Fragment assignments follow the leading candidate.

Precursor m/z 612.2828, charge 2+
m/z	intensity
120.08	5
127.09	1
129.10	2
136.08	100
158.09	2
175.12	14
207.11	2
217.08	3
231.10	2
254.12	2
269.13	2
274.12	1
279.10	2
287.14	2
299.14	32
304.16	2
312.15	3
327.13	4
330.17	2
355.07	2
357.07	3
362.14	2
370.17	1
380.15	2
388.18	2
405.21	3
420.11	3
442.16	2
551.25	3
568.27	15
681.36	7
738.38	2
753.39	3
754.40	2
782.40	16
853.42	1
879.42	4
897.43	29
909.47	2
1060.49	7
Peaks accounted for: 175.12 [y1] | 304.16 [y2] | 405.21 [y3] | 568.27 [y4] | 681.36 [y5] | 782.40 [y6] | 897.43 [y7] | 1060.49 [y8] | 327.13 [b2] | 442.16 [b3] | 158.09 [y1-NH3] | 287.14 [y2-NH3] | 388.18 [y3-NH3] | 551.25 [y4-NH3] | 879.42 [y7-H2O] | 299.14 [a2] | 217.08 [internal DT] | 231.10 [internal TE] | 279.10 [internal YD] | 312.15 [internal DTI-H2O] | 330.17 [internal DTI] | 136.08 [immonium Y]
Call: YYDTIYTER
Chance of being right: 0.99
Modifications: none
Elemental formula: C56H78N12O19
Calculated mass: 1222.5506 Da
Precursor error: +0.4 ppm
Matched intensity: 87%
Backbone bonds with an ion: 8 of 8
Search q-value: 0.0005

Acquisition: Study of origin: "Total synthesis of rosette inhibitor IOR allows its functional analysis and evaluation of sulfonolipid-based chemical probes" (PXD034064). The proteins underwent trypsin digestion.